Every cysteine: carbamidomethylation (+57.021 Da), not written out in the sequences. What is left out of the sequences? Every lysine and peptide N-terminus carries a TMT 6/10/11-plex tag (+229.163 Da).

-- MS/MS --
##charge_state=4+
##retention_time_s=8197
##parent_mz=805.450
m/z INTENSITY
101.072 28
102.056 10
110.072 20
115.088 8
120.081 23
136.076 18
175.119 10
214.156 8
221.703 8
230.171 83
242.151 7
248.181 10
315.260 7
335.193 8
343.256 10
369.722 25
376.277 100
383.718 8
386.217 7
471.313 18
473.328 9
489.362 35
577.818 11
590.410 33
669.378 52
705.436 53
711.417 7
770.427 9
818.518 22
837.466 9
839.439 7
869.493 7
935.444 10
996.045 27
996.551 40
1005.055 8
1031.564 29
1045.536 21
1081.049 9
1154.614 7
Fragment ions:
mz,ion
101.07,Q immonium
102.06,E immonium
214.16,int LQ-CO
230.17,tag ion
242.15,int LQ
315.26,a1+
343.26,b1+
376.28,y1+
471.31,b2+
489.36,y2+
590.41,y3+
669.38,b4-H3PO4+
705.44,y4+
770.43,int PEKGE
818.52,y5+
837.47,b6-H3PO4+
869.49,int PEKGEV
935.44,b6+
996.05,b15-H3PO4++
996.55,b15-H3PO4++ M+1
1031.56,b16-H3PO4++
Putative peptide: LQES[+79.9663]PAPEKGEVLGDALQLDTLK (0.99)
PTMs: phosphorylation on S4
Molecular formula: C131[13C]12H240N30[15N]3O47P
Monoisotopic mass: 3217.7456 Da
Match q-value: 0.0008
From protein: Nuclear mitotic apparatus protein 1 (Numa1, E9Q7G0)
Protein positions: 395-417
Organism: Mus musculus
Observed mass: 3217.771 Da

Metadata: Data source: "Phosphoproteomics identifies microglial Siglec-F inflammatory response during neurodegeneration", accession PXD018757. Sample source (organism): Mus musculus. Recorded for this sample: method: TMT labelled, phosphopeptide enrichment, LC-MS/MS. The protease here was trypsin. Fragmented using HCD.